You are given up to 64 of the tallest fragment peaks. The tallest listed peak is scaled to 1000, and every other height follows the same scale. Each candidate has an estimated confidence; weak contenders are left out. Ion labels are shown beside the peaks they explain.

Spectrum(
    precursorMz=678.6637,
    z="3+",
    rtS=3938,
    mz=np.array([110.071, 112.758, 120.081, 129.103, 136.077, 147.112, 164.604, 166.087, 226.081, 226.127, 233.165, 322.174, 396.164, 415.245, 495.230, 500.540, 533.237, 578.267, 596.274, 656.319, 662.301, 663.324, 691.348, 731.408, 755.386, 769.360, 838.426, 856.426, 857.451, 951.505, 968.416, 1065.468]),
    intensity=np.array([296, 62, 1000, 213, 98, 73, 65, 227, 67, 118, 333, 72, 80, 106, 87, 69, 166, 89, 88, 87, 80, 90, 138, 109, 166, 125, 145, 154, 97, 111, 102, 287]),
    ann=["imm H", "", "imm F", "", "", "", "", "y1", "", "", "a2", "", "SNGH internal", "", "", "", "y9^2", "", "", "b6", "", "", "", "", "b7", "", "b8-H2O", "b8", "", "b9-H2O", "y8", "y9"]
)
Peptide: FLSNGHVTIPGQQDKDMF (confidence 0.90)
Modifications: none
Molecular formula: C90H136N24O28S
Intensity explained: 63%
Backbone bonds with an ion: 6 of 17
Precursor neutral mass: 2032.969 Da

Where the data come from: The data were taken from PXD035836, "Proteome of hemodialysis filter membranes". The biological material was derived from Homo sapiens. Experimental condition: material: hemodialysis membrane eluate; clinical group: end stage renal disease; treatment: hemodialysis; extract: chaotropic buffer elution; time: day 9; method: Orbitrap Exploris 480 with FAIMS. Digested with trypsin. Frag. method: HCD.